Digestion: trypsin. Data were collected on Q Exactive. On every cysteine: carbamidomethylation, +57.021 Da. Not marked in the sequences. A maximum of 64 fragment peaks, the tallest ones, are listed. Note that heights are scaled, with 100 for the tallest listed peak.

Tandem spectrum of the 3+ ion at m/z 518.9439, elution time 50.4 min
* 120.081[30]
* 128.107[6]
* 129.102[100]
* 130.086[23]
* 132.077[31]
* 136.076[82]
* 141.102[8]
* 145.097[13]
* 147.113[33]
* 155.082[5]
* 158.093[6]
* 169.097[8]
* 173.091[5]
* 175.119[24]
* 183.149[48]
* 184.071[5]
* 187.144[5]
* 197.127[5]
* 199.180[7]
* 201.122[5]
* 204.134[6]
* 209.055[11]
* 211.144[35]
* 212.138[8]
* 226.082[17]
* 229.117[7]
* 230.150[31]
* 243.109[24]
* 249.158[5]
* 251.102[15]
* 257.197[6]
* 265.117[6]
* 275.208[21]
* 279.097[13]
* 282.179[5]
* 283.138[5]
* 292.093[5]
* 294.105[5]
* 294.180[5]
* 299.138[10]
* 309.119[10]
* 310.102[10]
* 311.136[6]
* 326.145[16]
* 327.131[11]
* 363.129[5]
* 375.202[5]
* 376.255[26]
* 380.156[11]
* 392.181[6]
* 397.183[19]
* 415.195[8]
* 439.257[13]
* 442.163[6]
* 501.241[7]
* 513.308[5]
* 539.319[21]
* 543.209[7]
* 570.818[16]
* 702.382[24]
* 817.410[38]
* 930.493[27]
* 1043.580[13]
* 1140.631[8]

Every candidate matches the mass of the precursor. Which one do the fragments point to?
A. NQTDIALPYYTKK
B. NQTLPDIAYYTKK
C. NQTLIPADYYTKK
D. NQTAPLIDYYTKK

D
Matched ions (b and y): 6 for A, 6 for B, 7 for C and 12 for D.

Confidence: firm, 99%
Assignments:
- y(1)-18, 129.102
- y(1)-17, 130.086
- imm Y, 136.076
- internal AP-28, 141.102
- internal TA-28, 145.097
- y(1), 147.113
- internal TA-18, 155.082
- internal AP, 169.097
- internal TA, 173.091
- internal PL-28, 183.149
- internal ID-28, 201.122
- internal PL, 211.144
- internal TK-18, 212.138
- b(2)-17, 226.082
- internal ID, 229.117
- internal TK, 230.150
- b(2), 243.109
- internal DY-28, 251.102
- y(2)-18, 257.197
- internal YT, 265.117
- y(2), 275.208
- internal DY, 279.097
- internal APL, 282.179
- b(3)-18, 326.145
- b(3)-17, 327.131
- y(3), 376.255
- internal IDY, 392.181
- b(4)-18, 397.183
- b(4), 415.195
- internal PLID, 439.257
- internal DYY, 442.163
- y(4), 539.319
- internal DYYT, 543.209
- y(9)^2+, 570.818
- y(5), 702.382
- y(6), 817.410
- y(7), 930.493
- y(8), 1043.580
- y(9), 1140.631